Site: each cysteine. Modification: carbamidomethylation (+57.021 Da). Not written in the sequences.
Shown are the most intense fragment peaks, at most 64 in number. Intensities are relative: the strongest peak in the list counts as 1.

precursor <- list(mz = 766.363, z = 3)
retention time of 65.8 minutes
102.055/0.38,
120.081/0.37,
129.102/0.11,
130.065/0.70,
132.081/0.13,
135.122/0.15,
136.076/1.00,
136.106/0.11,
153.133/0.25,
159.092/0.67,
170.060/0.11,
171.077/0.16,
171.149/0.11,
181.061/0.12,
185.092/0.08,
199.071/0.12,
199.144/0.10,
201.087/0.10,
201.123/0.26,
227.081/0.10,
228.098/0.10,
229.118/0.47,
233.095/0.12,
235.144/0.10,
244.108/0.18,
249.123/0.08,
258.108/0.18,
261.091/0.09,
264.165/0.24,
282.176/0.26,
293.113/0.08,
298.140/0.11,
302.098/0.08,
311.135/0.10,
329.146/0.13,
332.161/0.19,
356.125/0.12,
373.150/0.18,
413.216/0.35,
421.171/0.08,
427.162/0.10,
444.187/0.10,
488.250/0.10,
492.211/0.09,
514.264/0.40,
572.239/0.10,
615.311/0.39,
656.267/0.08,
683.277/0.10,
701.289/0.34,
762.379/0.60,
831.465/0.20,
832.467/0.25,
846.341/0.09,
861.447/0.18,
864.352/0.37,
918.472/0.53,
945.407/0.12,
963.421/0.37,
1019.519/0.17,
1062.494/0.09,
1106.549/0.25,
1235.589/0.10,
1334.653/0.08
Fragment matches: 153.133 -> y1 +K[+6.0201], 282.176 -> y2 +E, 413.216 -> y3 +M, 514.264 -> y4 +T, 615.311 -> y5 +T, 762.379 -> y6 +F, 861.447 -> y7 +V, 918.472 -> y8 +G, 1019.519 -> y9 +T, 1106.549 -> y10 +S, 1235.589 -> y11 +E, 1334.653 -> y12 +V, 244.108 -> b2 +WG, 373.150 -> b3 +E, 444.187 -> b4 +A, 701.289 -> b7 +GAE, 864.352 -> b8 +Y, 963.421 -> b9 +V, 1062.494 -> b10 +V, 135.122 -> y1-H2O, 136.106 -> y1-NH3, 264.165 -> y2-H2O, 249.123 -> y4-NH3++, 683.277 -> b7-H2O, 846.341 -> b8-H2O, 945.407 -> b9-H2O, 171.149 -> internal-VV-CO, 199.144 -> internal-VV, 201.087 -> internal-EA, 201.123 -> internal-VE-CO, 229.118 -> internal-VE, 233.095 -> internal-TM, 258.108 -> internal-GEA, 261.091 -> internal-ME, 293.113 -> internal-EY, 329.146 -> internal-EAGA, 421.171 -> internal-GAEY, 102.055 -> immonium E, 120.081 -> immonium F, 136.076 -> immonium Y, 159.092 -> immonium W
Candidate sequences:
  WGEAGAEYVVESTGVFTTMEK[+6.0201] (0.99)
Chemical formula: C96[13C]6H151N23O35S
Calculated mass: 2296.0665 Da
Bond coverage: 17 of 20
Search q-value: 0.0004
Neutral mass: 2296.067 Da
Stretches of unproven order: W1-G2, G5-E7

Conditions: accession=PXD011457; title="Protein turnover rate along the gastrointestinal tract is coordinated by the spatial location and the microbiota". Species sampled: Mus musculus. Recorded for this sample: treatment: germ-free. The digest was prepared with trypsin. Tandem mass spectra were obtained by HCD.